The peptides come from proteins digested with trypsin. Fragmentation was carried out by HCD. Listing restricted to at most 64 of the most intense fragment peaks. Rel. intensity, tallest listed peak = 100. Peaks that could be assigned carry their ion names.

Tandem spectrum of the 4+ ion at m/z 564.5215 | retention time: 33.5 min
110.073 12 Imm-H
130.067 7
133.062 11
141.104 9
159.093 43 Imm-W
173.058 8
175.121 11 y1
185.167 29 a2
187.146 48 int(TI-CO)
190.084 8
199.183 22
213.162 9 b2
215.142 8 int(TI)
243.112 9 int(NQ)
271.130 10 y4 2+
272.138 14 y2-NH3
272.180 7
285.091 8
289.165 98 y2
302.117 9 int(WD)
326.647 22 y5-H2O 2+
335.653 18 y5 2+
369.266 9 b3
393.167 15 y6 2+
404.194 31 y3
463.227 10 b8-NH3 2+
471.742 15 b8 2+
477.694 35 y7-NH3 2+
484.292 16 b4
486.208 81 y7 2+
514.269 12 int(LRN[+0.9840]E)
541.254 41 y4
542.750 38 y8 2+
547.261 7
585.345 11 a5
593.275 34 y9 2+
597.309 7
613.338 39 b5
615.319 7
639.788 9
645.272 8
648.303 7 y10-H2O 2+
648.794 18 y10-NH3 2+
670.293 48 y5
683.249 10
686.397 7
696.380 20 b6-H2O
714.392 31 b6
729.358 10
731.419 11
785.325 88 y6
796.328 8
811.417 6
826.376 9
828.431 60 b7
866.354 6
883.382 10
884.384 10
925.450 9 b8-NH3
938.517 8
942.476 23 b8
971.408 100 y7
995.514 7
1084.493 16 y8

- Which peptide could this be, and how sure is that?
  {"VLRN[+0.9840]ETNNQTIWDEHDNR": "secure"}

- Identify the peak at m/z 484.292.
  Peak m/z 484.292 -> b4: the first 4 residues (VLRN), charge 1+.